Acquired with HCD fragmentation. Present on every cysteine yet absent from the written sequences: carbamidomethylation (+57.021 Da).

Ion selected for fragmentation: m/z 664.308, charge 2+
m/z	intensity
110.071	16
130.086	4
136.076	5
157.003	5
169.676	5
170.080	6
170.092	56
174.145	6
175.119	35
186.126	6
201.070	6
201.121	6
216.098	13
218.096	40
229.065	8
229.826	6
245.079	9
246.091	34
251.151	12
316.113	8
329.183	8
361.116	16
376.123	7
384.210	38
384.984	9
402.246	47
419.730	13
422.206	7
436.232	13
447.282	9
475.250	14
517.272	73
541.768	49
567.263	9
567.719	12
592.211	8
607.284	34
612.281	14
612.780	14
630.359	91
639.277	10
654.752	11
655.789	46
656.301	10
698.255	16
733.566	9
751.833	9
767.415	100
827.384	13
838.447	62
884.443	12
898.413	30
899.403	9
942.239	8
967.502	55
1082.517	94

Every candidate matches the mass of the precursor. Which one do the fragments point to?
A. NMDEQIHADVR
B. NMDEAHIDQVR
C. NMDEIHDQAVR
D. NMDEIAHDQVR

Answer B: NMDEAHIDQVR.

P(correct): 0.99
Interpreted peaks:
110.071 imm H
175.119 y1
218.096 a2
229.065 b2-17
245.079 internal-DE
246.091 b2
251.151 internal-HI
316.113 internal-DEA
361.116 b3
384.210 y6^2
402.246 y3
419.730 y7^2
475.250 y8-18^2
517.272 y4
541.768 y9^2
607.284 y10^2
630.359 y5
655.789 prec-17^2
698.255 b6
767.415 y6
838.447 y7
967.502 y8
1082.517 y9